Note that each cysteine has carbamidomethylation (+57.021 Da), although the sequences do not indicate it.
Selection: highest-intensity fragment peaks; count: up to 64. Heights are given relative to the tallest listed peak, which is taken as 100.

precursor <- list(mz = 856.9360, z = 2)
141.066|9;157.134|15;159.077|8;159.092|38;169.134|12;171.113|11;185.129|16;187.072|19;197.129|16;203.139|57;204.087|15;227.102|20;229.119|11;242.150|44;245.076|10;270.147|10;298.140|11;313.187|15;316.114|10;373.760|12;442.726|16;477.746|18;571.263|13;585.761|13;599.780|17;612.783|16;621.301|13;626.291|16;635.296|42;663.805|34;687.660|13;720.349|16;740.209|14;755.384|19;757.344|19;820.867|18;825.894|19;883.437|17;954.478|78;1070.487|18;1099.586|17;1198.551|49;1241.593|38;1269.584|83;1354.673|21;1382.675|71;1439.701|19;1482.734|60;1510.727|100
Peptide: ADEPVWRSEQAIGAIA 0.99
PTMs: none; Backbone bonds with an ion: 8 of 15; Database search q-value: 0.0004; Protein's organism: Mus musculus; Measured neutral mass: 1711.857 Da; Order taken from the database: A1-D2, P4-E9, I15-A16
Ions assigned: 1510.727 [b14]; 1269.584 [b11]; 1382.675 [b12]; 1482.734 [a14]; 203.139 [y2]; 1198.551 [b10]; 242.150 [internal-AIG]; 635.296 [b11++]; 159.092 [W immonium]; 1241.593 [a11]; 1354.673 [a12]; 227.102 [internal-EP]; 1439.701 [b13]; 755.384 [internal-PVWRSE]; 187.072 [b2]; 1070.487 [b9]; 599.780 [b10++]; 185.129 [y2-H2O]; 626.291 [b11-H2O++]; 197.129 [internal-PV]; 720.349 [b13++]; 313.187 [y4-H2O]; 169.134 [internal-PV-CO]; 171.113 [internal-IG]; 316.114 [b3]; 245.076 [internal-DE]; 159.077 [a2]

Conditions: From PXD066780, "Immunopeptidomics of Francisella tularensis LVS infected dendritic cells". Sample preparation did not include digestion with a protease. Instrument: Q Exactive.